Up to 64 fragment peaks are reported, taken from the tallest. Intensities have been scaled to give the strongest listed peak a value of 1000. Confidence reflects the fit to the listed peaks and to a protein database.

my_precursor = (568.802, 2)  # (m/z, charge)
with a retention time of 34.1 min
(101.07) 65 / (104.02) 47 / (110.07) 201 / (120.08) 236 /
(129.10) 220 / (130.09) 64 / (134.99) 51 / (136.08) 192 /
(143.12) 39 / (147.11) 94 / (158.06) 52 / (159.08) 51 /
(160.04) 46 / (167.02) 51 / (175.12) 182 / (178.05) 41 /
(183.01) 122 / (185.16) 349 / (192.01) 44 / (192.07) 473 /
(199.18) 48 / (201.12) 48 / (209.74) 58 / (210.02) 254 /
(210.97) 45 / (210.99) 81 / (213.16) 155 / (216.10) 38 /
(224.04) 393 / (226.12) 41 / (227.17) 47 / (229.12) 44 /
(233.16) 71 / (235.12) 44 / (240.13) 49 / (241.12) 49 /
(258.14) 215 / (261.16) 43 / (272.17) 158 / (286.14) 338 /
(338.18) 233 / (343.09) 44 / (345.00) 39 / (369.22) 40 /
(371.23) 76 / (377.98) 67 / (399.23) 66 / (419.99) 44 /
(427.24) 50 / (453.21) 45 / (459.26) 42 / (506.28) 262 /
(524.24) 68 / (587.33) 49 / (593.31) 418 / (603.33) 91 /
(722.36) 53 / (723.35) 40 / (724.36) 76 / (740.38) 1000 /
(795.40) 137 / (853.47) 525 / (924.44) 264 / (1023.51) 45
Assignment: LVEASLADYR
Chance of being right: 99%
Other contenders: none found
Chemical formula: C50H81N13O17 | Calculated monoisotopic mass: 1135.5873 Da | Explained intensity: 20% | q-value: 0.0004 | Order not fixed by the main ion series: S5-L6
Ion assignments:
185.16  a2
924.44  y8
338.18  y2
136.08  imm(Y)
175.12  y1
213.16  b2
795.40  y7
724.36  y6
524.24  y4
1023.51  y9
453.21  y3

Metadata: Protease: trypsin. Acquisition was done on Q Exactive HF.